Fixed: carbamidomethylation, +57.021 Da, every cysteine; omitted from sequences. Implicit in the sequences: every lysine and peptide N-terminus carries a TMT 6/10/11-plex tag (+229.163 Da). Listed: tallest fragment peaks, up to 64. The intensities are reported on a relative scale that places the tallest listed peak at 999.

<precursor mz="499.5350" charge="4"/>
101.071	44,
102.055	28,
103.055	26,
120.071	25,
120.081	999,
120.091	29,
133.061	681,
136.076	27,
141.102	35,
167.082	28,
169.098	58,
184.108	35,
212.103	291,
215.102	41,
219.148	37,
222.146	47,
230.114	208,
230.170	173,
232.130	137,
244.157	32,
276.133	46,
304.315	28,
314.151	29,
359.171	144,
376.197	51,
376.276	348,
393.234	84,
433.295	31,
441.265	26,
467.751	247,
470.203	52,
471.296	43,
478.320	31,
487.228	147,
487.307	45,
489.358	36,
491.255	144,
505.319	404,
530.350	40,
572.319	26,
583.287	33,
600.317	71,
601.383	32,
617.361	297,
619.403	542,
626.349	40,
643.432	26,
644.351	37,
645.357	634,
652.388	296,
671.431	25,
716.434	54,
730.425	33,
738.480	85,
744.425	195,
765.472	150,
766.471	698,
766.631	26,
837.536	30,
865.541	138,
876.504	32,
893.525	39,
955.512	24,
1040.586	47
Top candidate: PGGGFVPNFQLFEK [near certain]
Modified residues: only the fixed ones; Chemical formula: C90[13C]8H145N19[15N]2O23; Precursor mass error: +3.9 ppm; Matched intensity: 50%; Bond coverage: 9 of 13; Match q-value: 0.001
Peak identities:
* 101.071 = imm(Q)
* 102.055 = imm(E)
* 120.081 = imm(F)
* 230.170 = whole tag
* 244.157 = y2-H2O++
* 359.171 = internal-PNF
* 376.276 = y1
* 441.265 = b3
* 487.228 = internal-PNFQ
* 487.307 = y2-H2O
* 505.319 = y2
* 600.317 = internal-PNFQL
* 617.361 = a5
* 626.349 = y8++
* 645.357 = b5
* 652.388 = y3
* 716.434 = a6
* 744.425 = b6
* 765.472 = y4
* 876.504 = y5-NH3
* 893.525 = y5
* 955.512 = b8
* 1040.586 = y6

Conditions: Organism(s): Rattus norvegicus. Sample details: material: adenohypophysis; multiplexed conditions: negative control and GnRH (gonadorelin) treated. Digestion: trypsin. For these measurements the instrument was Q Exactive HF and fragmentation was done by HCD.